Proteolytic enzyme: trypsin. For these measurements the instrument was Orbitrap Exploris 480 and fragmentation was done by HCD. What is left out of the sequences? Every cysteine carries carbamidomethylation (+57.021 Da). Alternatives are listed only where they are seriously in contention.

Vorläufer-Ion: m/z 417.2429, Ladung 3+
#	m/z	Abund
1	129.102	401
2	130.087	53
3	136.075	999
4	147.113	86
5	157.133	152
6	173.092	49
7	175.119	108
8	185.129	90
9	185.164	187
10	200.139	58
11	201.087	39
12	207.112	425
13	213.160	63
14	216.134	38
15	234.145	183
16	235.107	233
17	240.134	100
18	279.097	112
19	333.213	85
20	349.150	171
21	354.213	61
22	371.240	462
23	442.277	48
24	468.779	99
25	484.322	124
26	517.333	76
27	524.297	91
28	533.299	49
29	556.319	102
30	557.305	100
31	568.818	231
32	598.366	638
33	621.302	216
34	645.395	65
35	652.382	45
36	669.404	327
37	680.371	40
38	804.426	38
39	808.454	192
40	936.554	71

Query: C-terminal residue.
The residue is lysine (K).

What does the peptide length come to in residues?
Number of residues: 11.

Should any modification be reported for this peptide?
No modification to report.

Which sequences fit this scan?
LAEKYQALVSK
How sure: 99%

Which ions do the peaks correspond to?
136.075 -> imm(Y), 129.102 -> y1-H2O, 568.818 -> y10++, 808.454 -> y7, 234.145 -> y2, 157.133 -> a2, 468.779 -> y8++, 524.297 -> y9-H2O++, 185.129 -> b2, 147.113 -> y1, 333.213 -> y3, 517.333 -> y5, 936.554 -> y8, 645.395 -> y6, 130.087 -> y1-NH3, 533.299 -> y9++, 804.426 -> b7, 216.134 -> y2-H2O
Probably co-isolated: YANIPVR, 2+, precursor 416.74. Ions: 175.119 -> y1, 235.107 -> b2, 349.150 -> b3, 371.240 -> y3, 484.322 -> y4, 598.366 -> y5, 669.404 -> y6